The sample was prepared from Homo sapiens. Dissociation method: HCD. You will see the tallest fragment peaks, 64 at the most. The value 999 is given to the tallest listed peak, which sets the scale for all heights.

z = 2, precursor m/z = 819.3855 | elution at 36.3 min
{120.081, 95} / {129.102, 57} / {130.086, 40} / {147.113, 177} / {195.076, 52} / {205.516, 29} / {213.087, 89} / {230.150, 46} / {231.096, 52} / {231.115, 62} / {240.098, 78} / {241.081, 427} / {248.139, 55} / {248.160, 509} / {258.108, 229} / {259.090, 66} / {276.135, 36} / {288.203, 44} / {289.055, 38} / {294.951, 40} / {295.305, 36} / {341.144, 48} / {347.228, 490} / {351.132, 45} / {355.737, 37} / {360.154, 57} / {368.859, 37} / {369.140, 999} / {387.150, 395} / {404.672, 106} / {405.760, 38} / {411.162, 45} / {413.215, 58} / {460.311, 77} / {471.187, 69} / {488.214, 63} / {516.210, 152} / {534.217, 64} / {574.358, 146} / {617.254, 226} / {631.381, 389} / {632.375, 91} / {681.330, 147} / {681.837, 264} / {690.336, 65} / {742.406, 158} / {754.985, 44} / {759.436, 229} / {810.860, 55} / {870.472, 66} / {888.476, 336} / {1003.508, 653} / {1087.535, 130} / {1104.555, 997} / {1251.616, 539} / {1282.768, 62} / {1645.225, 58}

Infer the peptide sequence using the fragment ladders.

With a charge of 2+, the precursor at m/z 819.3855 amounts to 1636.756 Da as a neutral molecule.

The y ions, taken from the C-terminus, build up from water plus a proton (19.018):
y1 147.113: +128.095 = K
y2 248.160: +101.047 = T
y3 347.228: +99.068 = V
y4 460.311: +113.083 = L/I
y5 574.358: +114.047 = N
y6 631.381: +57.023 = G
y7 759.436: +128.055 = Q
y8 888.476: +129.040 = E
y9 1003.508: +115.032 = D
y10 1104.555: +101.047 = T
y11 1251.616: +147.061 = F
From: last y ion; to: whole peptide (MH+); difference: 386.15 = a gap, not read here

From a start of one proton (1.007), the b ions read from the N-terminal end:
b2 259.090: +258.083 = a gap consistent with E + E
b3 387.150: +128.060 = Q
b4 534.217: +147.067 = F

The steps fix <258.083>QFTDEQGNLVTK, where a mass stands for residues that they leave open. Each L may be isoleucine.

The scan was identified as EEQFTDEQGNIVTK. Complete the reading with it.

Gap 258.083 -> EE (258.085)
Whole peptide: calculated 1636.758 Da, measured 1636.756.

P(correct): 0.99
Explained peaks:
| m/z | ion |
|---|---|
| 120.081 | imm. F |
| 129.102 | y1-H2O |
| 130.086 | y1-NH3 |
| 147.113 | y1 |
| 230.150 | y2-H2O |
| 231.096 | a2 |
| 240.098 | EQ-H2O internal |
| 241.081 | b2-H2O |
| 248.139 | QF-CO internal |
| 248.160 | y2 |
| 258.108 | EQ internal |
| 259.090 | b2 |
| 276.135 | QF internal |
| 347.228 | y3 |
| 369.140 | b3-H2O |
| 387.150 | b3 |
| 413.215 | QGNI internal |
| 460.311 | y4 |
| 516.210 | b4-H2O |
| 534.217 | b4 |
| 574.358 | y5 |
| 617.254 | b5-H2O |
| 631.381 | y6 |
| 681.330 | y12-H2O^2 |
| 681.837 | y12-NH3^2 |
| 690.336 | y12^2 |
| 742.406 | y7-NH3 |
| 759.436 | y7 |
| 810.860 | precursor-NH3^2 |
| 870.472 | y8-H2O |
| 888.476 | y8 |
| 1003.508 | y9 |
| 1087.535 | y10-NH3 |
| 1104.555 | y10 |
| 1251.616 | y11 |